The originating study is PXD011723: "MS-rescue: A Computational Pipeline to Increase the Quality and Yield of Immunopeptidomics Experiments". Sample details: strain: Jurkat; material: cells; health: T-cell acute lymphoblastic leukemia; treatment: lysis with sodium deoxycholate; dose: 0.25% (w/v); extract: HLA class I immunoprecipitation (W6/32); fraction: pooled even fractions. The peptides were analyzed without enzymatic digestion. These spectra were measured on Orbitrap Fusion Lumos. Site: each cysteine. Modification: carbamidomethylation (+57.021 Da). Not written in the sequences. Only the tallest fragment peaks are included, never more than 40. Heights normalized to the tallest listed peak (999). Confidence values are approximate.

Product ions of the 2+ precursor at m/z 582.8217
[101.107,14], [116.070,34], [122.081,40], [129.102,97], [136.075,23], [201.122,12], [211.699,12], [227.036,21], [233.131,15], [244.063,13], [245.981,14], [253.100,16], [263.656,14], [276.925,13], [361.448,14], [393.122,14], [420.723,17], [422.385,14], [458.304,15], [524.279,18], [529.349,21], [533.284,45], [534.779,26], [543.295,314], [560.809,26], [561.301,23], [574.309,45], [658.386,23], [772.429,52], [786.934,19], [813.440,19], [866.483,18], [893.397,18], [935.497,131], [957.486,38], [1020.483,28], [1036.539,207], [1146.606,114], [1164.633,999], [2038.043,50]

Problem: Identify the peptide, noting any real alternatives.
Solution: KTYNEALARV
Probability: 99%

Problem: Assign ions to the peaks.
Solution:
y4 458.30
y5 529.35
y6 658.39
y7 772.43
y8 935.50
y9 1036.54
b9++ 524.28
a1 101.11
precursor-NH3++ 574.31
precursor 1164.63
Y immonium 136.08

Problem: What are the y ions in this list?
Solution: y4, y5, y6, y7, y8 and y9.